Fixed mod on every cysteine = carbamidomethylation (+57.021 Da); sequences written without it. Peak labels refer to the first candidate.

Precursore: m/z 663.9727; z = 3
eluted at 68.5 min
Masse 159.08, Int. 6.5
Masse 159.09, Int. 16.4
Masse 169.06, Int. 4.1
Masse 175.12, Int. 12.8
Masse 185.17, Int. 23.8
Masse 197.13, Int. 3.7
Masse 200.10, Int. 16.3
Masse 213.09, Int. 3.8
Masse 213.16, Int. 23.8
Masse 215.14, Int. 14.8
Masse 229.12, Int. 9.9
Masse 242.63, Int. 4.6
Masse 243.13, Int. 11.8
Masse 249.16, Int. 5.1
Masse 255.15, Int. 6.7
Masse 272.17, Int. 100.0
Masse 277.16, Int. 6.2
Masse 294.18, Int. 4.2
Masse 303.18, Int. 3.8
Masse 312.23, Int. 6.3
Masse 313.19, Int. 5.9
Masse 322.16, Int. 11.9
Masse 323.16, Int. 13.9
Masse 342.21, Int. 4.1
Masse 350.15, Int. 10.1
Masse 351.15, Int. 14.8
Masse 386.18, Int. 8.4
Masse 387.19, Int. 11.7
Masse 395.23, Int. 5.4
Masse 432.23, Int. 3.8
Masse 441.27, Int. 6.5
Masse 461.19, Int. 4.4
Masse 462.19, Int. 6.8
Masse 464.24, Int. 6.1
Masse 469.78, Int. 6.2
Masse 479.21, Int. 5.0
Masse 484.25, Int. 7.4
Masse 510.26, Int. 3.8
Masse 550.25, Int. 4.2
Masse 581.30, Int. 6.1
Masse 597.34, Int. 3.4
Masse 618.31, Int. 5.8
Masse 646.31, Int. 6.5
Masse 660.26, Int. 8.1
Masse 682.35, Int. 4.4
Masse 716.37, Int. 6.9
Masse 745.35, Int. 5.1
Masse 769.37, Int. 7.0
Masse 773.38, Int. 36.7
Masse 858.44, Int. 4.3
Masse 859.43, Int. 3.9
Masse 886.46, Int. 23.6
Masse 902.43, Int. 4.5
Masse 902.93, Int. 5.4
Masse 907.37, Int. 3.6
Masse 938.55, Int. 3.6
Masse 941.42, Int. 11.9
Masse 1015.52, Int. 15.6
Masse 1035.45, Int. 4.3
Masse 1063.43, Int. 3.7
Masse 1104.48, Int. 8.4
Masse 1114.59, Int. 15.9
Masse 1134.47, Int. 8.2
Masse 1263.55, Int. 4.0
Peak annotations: 294.18 y2 +FK | 395.23 y3 +T | 510.26 y4 +D | 581.30 y5 +A | 769.37 y7 +ST | 941.42 y9 +GD | 1104.48 y10 +Y | 902.43 y16++ | 660.26 b6 | 277.16 y2-NH3 | 169.06 b2-H2O | 159.08 a2 | 902.93 y16++ isotope
Possible identities:
* (+42.01)-GSSDDRIIYGDSTADTFK (40%)

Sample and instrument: This sample is of Bombyx mori origin. Sample details: material: whole animal; time: egg, freshly laid (white); stage: egg. Enzymatic digestion was performed using trypsin. The spectra come from Orbitrap Exploris 480, and fragmentation was by HCD.